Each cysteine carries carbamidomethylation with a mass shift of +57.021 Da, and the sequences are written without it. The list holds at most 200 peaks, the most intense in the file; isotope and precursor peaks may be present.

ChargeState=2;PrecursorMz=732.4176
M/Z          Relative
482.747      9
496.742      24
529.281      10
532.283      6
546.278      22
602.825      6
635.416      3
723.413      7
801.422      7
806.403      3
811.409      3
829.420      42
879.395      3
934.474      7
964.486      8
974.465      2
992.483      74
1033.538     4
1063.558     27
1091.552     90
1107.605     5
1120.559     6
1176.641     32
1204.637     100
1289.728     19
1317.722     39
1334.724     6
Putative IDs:
1. ISRGDGGSVYVLIK (0.99)
Modifications: none
Calculated mass: 1462.8144 Da
Precursor mass error: +4.3 ppm
Matched intensity: 90%
Bond coverage: 6 of 13
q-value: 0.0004
Order not fixed by the main ion series: I1-R3, G4-V9
Peak assignments: y(5) at 635.416, y(11) at 1107.605, b(9) at 829.420, b(10) at 992.483, b(10)^2+ at 496.742, b(11) at 1091.552, b(11)^2+ at 546.278, b(12) at 1204.637, b(12)^2+ at 602.825, b(13) at 1317.722, b(9)-H2O at 811.409, b(10)-H2O at 974.465, a(9) at 801.422, a(10) at 964.486, a(11) at 1063.558, a(12) at 1176.641, a(13) at 1289.728, p-H2O^2+ at 723.413

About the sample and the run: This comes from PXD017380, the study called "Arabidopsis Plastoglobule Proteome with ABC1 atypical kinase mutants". Origin (species): Arabidopsis thaliana. The sample: strain: Col-0; time: 2.5 weeks growth; medium: soil, 16 hour photoperiod. The digesting enzyme was trypsin. Instrument | Q Exactive.